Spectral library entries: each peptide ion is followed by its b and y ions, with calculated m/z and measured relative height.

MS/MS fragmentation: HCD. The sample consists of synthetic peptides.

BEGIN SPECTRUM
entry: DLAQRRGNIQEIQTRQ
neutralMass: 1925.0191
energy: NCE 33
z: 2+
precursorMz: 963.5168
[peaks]
[147.0764, 3] <y1>
[229.1183, 3] <b2>
[303.1775, 3] <y2>
[404.2252, 3] <y3>
[532.2838, 2] <y4>
[584.3151, 6] <b5>
[641.3365, 3] <b11++>
[645.3679, 9] <y5>
[671.8629, 5] <y11++>
[740.4162, 3] <b6>
[749.9135, 5] <y12++>
[813.9427, 3] <y13++>
[849.4613, 3] <y14++>
[890.4822, 100] <b15++>
[902.4690, 3] <y7>
[906.0034, 68] <y15++>
[911.4806, 6] <b8>
[1186.6174, 6] <y10>
END SPECTRUM

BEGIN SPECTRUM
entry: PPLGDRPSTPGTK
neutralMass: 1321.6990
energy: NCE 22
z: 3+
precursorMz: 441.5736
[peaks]
[147.1128, 5] <y1>
[195.1128, 2] <b2>
[318.6768, 5] <b6++>
[402.2347, 5] <y4>
[422.2378, 3] <y8++>
[461.2431, 2] <b9++>
[480.2453, 3] <b5>
[508.2620, 8] <y10++>
[538.2802, 5] <b11++>
[564.8040, 16] <y11++>
[588.8040, 14] <b12++>
[613.3304, 100] <y12++>
[687.3672, 2] <y7>
END SPECTRUM

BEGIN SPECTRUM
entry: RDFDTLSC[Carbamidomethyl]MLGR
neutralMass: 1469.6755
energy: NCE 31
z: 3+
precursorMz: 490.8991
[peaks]
[175.1190, 11] <y1>
[232.1404, 22] <y2>
[272.1353, 4] <b2>
[318.1428, 4] <b5++>
[318.6515, 10] <y5++>
[345.2245, 39] <y3>
[362.1674, 5] <y6++>
[418.2009, 6] <b7++>
[418.7095, 3] <y7++>
[419.2037, 7] <b3>
[476.2650, 61] <y4>
[534.2307, 50] <b4>
[635.2784, 94] <b5>
[636.2956, 79] <y5>
[723.3276, 100] <y6>
[748.3624, 26] <b6>
[835.3945, 7] <b7>
[836.4117, 7] <y7>
[995.4251, 6] <b8>
[1126.4656, 2] <b9>
END SPECTRUM

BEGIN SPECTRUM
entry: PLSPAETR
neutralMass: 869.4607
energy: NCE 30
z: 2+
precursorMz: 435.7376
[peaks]
[175.1190, 13] <y1>
[211.1441, 33] <b2>
[276.1666, 16] <y2>
[287.1532, 11] <y5++>
[298.1761, 20] <b3>
[330.6692, 3] <y6++>
[405.2092, 3] <y3>
[476.2463, 4] <y4>
[573.2991, 54] <y5>
[660.3311, 100] <y6>
[773.4152, 33] <y7>
END SPECTRUM

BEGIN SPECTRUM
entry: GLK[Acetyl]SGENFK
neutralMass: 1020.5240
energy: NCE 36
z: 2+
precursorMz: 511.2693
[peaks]
[147.1128, 25] <y1>
[171.1128, 29] <b2>
[294.1812, 27] <y2>
[341.2183, 24] <b3>
[408.2242, 23] <y3>
[426.2165, 17] <y7++>
[428.2504, 1] <b4>
[537.2667, 4] <y4>
[594.2882, 38] <y5>
[681.3203, 100] <y6>
[851.4258, 41] <y7>
END SPECTRUM